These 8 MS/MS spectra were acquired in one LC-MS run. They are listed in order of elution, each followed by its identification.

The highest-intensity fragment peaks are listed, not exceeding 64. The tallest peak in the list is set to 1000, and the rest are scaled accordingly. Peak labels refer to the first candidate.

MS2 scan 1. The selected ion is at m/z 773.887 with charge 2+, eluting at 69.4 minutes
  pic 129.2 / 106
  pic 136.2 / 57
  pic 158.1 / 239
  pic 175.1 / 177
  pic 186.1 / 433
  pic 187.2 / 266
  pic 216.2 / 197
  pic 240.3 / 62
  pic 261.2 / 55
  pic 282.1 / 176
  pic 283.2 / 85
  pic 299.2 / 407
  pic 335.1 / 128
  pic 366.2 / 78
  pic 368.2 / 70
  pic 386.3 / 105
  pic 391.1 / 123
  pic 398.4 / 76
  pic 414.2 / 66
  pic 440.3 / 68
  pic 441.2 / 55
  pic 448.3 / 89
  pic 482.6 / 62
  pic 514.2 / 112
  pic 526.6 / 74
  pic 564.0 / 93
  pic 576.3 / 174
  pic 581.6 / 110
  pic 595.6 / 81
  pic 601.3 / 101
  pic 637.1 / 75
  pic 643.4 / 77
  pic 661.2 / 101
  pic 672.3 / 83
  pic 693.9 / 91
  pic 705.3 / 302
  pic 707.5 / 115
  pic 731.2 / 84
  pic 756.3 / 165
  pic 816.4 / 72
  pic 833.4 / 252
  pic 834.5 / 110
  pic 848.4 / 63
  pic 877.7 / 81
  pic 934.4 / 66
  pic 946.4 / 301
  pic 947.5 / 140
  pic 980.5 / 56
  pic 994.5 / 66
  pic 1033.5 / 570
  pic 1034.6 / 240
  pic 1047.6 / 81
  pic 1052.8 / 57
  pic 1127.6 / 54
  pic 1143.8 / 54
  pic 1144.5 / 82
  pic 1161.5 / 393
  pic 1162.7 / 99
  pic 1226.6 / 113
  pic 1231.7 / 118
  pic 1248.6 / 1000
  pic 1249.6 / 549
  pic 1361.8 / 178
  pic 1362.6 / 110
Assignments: 1248.6 [y10]; 1033.5 [y8]; 1249.6 [y10 M+1]; 186.1 [b2]; 299.2 [b3]; 1161.5 [y9]; 705.3 [y5]; 946.4 [y7]; 833.4 [y6]; 1034.6 [y8 M+1]; 158.1 [a2 or y1-NH3]; 1361.8 [y11]; 175.1 [y1]; 282.1 [b3-NH3]; 576.3 [y4]; 947.5 [y7 M+1]; 335.1 [y2]; 514.2 [b5]; 581.6 [y9²⁺]; 834.5 [y6 M+1]; 386.3 [b4]; 601.3 [b6]; 1162.7 [y9 M+1]; 448.3 [y3]; 672.3 [y11-H2O²⁺]; 1144.5 [y9-NH3]; 816.4 [y6-NH3]; 368.2 [b4-H2O]
Potential peptides:
#1 NALSQSLQEQLC(cam)R, almost certain
Modified residues: carbamidomethylation on C12
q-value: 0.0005
Measured neutral mass: 1545.759 Da

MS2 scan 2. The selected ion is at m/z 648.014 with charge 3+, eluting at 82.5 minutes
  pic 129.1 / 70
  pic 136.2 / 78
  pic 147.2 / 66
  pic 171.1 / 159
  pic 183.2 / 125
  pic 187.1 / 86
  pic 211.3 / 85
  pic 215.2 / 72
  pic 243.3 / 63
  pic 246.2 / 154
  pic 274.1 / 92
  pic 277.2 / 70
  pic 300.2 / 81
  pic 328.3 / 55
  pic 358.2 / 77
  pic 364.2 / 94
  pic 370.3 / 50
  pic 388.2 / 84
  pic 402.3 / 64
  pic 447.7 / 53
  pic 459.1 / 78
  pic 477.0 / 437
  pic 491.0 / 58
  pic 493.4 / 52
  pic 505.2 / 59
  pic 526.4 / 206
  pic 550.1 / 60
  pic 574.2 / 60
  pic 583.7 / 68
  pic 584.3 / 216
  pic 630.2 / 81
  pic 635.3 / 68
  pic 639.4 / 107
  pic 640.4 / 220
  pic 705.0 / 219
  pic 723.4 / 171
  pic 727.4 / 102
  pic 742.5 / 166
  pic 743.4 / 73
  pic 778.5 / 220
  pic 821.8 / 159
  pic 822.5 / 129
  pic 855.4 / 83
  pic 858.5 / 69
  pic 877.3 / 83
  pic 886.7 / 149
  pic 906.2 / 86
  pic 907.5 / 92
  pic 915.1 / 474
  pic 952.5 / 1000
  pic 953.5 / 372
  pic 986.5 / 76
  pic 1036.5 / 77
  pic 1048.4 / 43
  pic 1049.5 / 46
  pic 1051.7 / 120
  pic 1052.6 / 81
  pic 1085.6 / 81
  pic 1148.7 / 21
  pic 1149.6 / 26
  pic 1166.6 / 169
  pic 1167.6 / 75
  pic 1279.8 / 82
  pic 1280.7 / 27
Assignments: 952.5 [y9]; 915.1 [y17²⁺]; 477.0 [y9²⁺]; 953.5 [y9 M+1]; 640.4 [y12²⁺]; 778.5 [y14²⁺]; 705.0 [y13²⁺]; 526.4 [y10²⁺]; 1166.6 [y11]; 742.5 [y7]; 171.1 [b2]; 821.8 [y15²⁺]; 886.7 [y16²⁺]; 1051.7 [y10]; 906.2 [y17-H2O²⁺]; 855.4 [y8]; 1279.8 [y12]; 300.2 [b3]; 1052.6 [y10 M+1]; 1167.6 [y11 M+1]; 743.4 [y7 M+1]; 129.1 [y1-H2O]; 147.2 [y1]; 1280.7 [y12 M+1]; 1148.7 [y11-H2O]
Potential peptides:
#1 IGESFEIDVPISGRPTPK, almost certain
Modified residues: none
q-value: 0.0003
Measured neutral mass: 1941.020 Da

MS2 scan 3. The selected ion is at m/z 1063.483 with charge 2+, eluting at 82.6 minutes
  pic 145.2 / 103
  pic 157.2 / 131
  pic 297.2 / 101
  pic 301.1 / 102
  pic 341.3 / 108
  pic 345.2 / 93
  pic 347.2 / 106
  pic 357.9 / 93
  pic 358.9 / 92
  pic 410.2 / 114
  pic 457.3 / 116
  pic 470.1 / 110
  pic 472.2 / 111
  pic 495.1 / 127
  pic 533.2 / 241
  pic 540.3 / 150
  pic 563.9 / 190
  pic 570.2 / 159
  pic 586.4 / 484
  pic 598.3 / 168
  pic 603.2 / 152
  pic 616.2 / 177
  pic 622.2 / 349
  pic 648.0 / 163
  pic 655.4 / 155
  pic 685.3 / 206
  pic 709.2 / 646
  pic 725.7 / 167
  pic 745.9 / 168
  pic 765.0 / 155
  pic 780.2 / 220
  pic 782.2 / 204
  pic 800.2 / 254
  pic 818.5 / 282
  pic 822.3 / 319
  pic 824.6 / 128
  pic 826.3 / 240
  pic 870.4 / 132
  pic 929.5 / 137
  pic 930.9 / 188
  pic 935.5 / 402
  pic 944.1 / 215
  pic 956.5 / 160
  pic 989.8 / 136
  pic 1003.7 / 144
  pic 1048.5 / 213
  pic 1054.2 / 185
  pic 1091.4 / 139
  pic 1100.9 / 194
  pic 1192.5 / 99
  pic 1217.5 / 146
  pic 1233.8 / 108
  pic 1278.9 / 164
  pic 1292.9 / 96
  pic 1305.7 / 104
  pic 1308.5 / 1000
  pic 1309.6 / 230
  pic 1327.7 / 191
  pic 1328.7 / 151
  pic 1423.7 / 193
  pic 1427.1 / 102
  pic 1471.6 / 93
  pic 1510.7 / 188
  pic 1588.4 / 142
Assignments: 1308.5 [y11]; 709.2 [y6]; 935.5 [y8]; 622.2 [y5]; 822.3 [y7]; 818.5 [b9]; 800.2 [b9-H2O]; 1309.6 [y11 M+1]; 1048.5 [y9]; 685.3 [b8-H2O]; 1423.7 [y12]; 1510.7 [y13]; 616.2 [b7]; 598.3 [b7-H2O]; 157.2 [a2]; 472.2 [b5]
Potential peptides:
#1 ALDGDGSSDPYIIISC(cam)EGEK, highly likely
Modified residues: carbamidomethylation on C16
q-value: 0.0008
Measured neutral mass: 2124.951 Da

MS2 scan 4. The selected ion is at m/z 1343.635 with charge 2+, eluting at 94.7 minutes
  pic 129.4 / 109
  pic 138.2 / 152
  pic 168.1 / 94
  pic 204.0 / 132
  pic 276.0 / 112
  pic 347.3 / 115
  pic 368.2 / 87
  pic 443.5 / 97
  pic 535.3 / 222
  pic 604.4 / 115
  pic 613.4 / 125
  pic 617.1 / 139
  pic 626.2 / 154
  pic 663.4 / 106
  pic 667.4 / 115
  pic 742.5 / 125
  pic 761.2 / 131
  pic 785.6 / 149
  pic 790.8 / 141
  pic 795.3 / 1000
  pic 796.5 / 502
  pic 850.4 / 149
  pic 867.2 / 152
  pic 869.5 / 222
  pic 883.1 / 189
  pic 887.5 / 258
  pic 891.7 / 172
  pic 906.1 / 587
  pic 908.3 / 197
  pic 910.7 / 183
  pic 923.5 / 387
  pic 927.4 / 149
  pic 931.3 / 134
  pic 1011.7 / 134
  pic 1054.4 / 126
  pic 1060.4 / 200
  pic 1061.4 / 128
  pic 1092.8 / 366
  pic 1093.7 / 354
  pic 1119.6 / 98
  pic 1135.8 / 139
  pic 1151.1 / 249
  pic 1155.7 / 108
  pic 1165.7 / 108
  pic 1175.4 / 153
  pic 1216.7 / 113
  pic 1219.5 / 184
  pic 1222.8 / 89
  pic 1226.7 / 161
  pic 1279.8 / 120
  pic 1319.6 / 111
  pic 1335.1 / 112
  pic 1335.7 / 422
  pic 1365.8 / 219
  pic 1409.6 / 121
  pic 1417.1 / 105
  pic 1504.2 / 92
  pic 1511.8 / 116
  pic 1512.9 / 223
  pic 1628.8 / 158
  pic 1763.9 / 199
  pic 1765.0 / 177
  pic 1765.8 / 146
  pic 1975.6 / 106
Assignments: 795.3 [y7]; 796.5 [y7 M+1]; 923.5 [y8]; 1092.8 [y19²⁺]; 535.3 [y5]; 1060.4 [b10]; 1763.9 [y15 or b16]; 1175.4 [b11]; 1061.4 [b10 M+1]; 1409.6 [b13]; 1511.8 [y13]; 347.3 [y3]; 168.1 [b2-H2O]
Potential peptides:
#1 ANSDDGTYVHDFSLQLQPYSTSLK, highly likely
Modified residues: none
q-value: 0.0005
Measured neutral mass: 2685.255 Da

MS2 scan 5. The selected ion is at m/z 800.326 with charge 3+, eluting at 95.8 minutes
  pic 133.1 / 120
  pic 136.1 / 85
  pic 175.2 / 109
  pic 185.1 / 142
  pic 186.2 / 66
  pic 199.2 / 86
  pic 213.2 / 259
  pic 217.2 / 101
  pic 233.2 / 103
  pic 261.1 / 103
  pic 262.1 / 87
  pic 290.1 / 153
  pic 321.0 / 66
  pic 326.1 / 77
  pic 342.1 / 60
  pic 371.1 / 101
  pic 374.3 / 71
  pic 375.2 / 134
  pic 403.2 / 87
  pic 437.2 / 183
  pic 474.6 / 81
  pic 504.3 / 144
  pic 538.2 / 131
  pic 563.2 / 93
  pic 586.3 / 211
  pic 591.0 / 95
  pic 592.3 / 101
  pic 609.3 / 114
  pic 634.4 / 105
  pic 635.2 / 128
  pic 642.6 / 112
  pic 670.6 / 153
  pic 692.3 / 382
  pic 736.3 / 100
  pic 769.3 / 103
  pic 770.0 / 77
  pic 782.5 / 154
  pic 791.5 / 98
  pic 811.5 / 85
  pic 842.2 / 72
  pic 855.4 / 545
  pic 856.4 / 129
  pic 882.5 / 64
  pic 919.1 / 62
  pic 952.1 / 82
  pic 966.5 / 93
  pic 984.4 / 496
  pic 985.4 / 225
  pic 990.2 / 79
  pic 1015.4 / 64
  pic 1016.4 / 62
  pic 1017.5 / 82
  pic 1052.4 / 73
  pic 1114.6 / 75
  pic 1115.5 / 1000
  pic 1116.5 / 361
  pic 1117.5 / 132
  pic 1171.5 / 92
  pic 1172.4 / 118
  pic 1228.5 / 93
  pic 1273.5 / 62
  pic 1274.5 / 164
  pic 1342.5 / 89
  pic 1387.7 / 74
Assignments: 1115.5 [y9]; 855.4 [y7]; 984.4 [y8]; 692.3 [y6]; 1116.5 [y9 M+1]; 985.4 [y8 M+1]; 586.3 [b9²⁺]; 437.2 [b3]; 290.1 [b2]; 504.3 [y4]; 375.2 [y3]; 538.2 [b4]; 856.4 [y7 M+1]; 635.2 [y5]; 133.1 [a1]; 609.3 [b5]; 642.6 [b10²⁺]; 175.2 [y1]; 769.3 [b6]; 736.3 [y12²⁺]; 1228.5 [y10]; 966.5 [y8-H2O]; 1171.5 [b9]; 1342.5 [y11]; 136.1 [imm(Y)]
Potential peptides:
#1 C(cam)EFTAC(cam)C(cam)QNIMEYGMETVR, almost certain
Modified residues: carbamidomethylation on C1, carbamidomethylation on C6 and carbamidomethylation on C7
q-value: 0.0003
Measured neutral mass: 2397.956 Da

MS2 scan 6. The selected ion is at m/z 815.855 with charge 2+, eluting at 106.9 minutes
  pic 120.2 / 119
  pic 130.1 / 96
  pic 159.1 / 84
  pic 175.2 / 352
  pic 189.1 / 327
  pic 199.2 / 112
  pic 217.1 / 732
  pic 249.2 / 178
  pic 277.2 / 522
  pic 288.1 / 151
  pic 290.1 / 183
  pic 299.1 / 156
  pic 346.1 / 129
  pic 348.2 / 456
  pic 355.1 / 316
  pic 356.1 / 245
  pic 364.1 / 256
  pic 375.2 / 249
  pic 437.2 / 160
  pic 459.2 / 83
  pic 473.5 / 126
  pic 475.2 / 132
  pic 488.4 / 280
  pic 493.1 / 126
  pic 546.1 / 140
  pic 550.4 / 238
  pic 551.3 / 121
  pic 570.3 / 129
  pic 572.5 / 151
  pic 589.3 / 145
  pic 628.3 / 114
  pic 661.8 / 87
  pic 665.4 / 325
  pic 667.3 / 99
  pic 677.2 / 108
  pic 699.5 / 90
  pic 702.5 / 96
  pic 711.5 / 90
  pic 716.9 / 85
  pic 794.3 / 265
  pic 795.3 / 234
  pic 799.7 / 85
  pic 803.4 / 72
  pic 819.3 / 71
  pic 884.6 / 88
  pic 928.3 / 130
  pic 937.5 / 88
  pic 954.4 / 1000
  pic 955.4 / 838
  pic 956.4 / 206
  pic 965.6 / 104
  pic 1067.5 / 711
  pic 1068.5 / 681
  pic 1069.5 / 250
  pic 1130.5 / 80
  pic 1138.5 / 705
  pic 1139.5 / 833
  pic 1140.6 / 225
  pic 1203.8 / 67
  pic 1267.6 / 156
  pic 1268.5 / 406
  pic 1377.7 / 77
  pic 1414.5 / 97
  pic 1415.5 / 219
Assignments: 954.4 [y7]; 217.1 [b2]; 1067.5 [y8]; 1138.5 [y9]; 175.2 [y1]; 189.1 [a2]; 665.4 [y5]; 794.3 [y6]; 364.1 [b3]; 550.4 [y4]; 290.1 [y2]; 437.2 [y3]; 1267.6 [y10]; 546.1 [b5-H2O]; 475.2 [b4-H2O]; 346.1 [b3-H2O]; 493.1 [b4]; 120.2 [imm(F)]; 199.2 [b2-H2O]; 677.2 [b6]; 1414.5 [y11]; 937.5 [y7-NH3]; 819.3 [b7-H2O]
Potential peptides:
#1 SEFEALC(cam)EDLFDR, almost certain
Modified residues: carbamidomethylation on C7
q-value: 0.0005
Measured neutral mass: 1629.695 Da

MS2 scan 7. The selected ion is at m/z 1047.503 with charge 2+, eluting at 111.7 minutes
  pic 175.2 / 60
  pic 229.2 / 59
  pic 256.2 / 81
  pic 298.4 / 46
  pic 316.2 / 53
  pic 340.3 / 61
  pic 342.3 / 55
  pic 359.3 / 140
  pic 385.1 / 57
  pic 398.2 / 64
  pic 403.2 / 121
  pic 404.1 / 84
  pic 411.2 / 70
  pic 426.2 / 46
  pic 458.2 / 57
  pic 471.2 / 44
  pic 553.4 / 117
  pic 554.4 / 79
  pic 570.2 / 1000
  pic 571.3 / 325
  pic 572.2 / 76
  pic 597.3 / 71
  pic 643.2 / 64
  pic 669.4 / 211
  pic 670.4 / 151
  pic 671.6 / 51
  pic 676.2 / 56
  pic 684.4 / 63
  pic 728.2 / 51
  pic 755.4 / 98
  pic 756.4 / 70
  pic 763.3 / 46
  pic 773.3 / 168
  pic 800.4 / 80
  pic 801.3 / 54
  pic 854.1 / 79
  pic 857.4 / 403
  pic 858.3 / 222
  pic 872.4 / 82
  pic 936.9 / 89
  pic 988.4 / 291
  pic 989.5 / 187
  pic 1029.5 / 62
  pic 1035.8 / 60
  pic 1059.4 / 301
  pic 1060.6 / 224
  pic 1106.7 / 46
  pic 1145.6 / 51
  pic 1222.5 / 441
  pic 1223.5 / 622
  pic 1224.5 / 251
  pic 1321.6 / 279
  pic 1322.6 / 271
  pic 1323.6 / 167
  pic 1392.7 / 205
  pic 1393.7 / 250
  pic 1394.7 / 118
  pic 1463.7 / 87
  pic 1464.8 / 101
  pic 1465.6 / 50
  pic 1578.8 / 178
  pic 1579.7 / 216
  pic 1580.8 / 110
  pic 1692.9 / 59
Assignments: 570.2 [y5]; 1222.5 [y11]; 857.4 [y8]; 571.3 [y5 M+1]; 1059.4 [y10]; 988.4 [y9]; 1321.6 [y12]; 1322.6 [y12 M+1]; 1060.6 [y10 M+1]; 858.3 [y8 M+1]; 1579.7 [y15 M+1]; 669.4 [y6]; 1392.7 [y13]; 989.5 [y9 M+1]; 1578.8 [y15]; 773.3 [b8]; 359.3 [y3]; 403.2 [b4]; 755.4 [b8-H2O]; 1463.7 [y14]; 872.4 [b9]; 256.2 [b3-H2O]; 800.4 [y7]; 684.4 [b7-H2O]; 385.1 [b4-H2O]; 801.3 [y7 M+1]; 1106.7 [b11]
Potential peptides:
#1 SSVEIDAAVYAMGMVPNPSR, almost certain
Modified residues: none
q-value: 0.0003
Measured neutral mass: 2092.991 Da

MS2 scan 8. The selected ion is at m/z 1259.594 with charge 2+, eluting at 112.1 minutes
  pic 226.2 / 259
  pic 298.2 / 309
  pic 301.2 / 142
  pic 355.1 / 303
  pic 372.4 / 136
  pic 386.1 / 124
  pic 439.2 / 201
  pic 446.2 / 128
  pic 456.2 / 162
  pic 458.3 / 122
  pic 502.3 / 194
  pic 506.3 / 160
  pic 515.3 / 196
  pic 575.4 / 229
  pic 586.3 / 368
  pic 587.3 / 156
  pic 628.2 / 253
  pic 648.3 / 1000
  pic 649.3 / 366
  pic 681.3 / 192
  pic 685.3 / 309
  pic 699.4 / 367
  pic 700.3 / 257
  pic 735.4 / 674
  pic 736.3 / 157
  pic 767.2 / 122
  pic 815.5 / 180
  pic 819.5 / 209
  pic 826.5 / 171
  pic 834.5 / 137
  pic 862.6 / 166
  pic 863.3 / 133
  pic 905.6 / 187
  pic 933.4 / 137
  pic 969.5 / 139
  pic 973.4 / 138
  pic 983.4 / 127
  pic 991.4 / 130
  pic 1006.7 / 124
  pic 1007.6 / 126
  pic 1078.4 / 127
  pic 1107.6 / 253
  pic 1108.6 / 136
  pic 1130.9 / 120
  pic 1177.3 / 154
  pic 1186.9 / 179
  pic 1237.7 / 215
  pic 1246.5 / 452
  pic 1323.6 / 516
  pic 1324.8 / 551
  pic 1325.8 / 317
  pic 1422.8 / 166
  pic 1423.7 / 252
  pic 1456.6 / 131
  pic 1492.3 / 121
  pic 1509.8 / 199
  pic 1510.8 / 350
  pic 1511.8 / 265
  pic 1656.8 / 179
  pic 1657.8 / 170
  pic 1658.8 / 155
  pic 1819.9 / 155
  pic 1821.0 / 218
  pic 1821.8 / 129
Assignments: 648.3 [y5]; 735.4 [y6]; 1323.6 [y12]; 699.4 [b7]; 649.3 [y5 M+1]; 355.1 [b4]; 226.2 [b3]; 628.2 [b6]; 1107.6 [y10]; 1509.8 [y14]; 515.3 [b5]; 681.3 [b7-H2O]; 905.6 [y8]; 1656.8 [y15]; 1657.8 [y15 M+1]; 1422.8 [y13]; 736.3 [y6 M+1]; 1819.9 [y16]; 834.5 [a8]; 1108.6 [y10 M+1]; 991.4 [b9-H2O]; 1078.4 [b10-H2O]; 1006.7 [y9]
Potential peptides:
#1 GPAEC(cam)LAYFSVSETTGLSPEQFK, almost certain
Modified residues: carbamidomethylation on C5
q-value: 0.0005
Measured neutral mass: 2517.173 Da

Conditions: Source organism: Danio rerio. Sample conditions: material: extracellular vesicles. Protease for the digest: trypsin. Measured on LTQ Orbitrap (HCD). Fragment m/z values are accurate only to about 0.5.